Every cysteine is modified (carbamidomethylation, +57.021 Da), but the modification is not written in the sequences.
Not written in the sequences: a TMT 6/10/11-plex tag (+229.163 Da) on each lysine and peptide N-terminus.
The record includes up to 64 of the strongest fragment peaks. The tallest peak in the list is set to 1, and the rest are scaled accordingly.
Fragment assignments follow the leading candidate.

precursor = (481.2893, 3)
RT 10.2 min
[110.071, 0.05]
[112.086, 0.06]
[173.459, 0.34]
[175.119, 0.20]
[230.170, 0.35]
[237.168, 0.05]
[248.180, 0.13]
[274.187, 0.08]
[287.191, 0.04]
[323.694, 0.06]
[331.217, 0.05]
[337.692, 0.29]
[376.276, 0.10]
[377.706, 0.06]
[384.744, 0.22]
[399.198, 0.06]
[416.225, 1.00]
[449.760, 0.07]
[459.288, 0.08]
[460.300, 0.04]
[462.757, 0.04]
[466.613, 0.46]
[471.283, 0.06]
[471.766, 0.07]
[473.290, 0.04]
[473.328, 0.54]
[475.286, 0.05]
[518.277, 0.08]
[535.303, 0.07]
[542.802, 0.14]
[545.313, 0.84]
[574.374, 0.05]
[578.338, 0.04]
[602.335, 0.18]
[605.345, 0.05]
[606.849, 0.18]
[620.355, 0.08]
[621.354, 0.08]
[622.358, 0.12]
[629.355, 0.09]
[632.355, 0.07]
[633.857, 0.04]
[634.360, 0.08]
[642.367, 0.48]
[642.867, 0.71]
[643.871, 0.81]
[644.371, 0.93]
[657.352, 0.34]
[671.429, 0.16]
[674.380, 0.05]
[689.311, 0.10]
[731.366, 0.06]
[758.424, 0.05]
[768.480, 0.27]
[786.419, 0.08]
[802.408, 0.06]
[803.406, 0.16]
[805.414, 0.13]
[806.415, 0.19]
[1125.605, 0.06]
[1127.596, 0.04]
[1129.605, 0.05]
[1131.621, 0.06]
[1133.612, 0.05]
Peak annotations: y2 473.33, intact tag 230.17, b5-NH3 657.35, b5++ 337.69, y5 768.48, y5++ 384.74, y4 671.43, y1 376.28, b4 518.28, imm R-NH3 112.09, b6-NH3++ 377.71, b5 674.38, y3 574.37, y2++ 237.17, prec-H2O+++ 475.29, y9++ 578.34, b1 287.19
Candidate: GSGSRPPTPK, very strong
PTMs: only the fixed ones
Molecular formula: C57[13C]8H110N16[15N]2O18
Theoretical neutral mass: 1440.8455 Da
Intensity explained: 24%
Bonds covered: 7 of 9
Protein match: Serine/threonine-protein kinase VRK3 (VRK3, Q8IV63)
Taxon: Homo sapiens
Neutral mass: 1440.846 Da
Stretches of unproven order: S2-S4
Probable co-eluting peptide: TVDGPSR, charge 2, m/z 480.77; its peaks: y1 175.12, y4 416.23, b3 545.31, b4 602.34, b6 786.42

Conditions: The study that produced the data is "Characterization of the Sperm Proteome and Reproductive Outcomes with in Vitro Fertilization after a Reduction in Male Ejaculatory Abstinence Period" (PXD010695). The sample was obtained from Homo sapiens. Proteolysis: trypsin. Fragmentation: HCD; instrument: Orbitrap Fusion.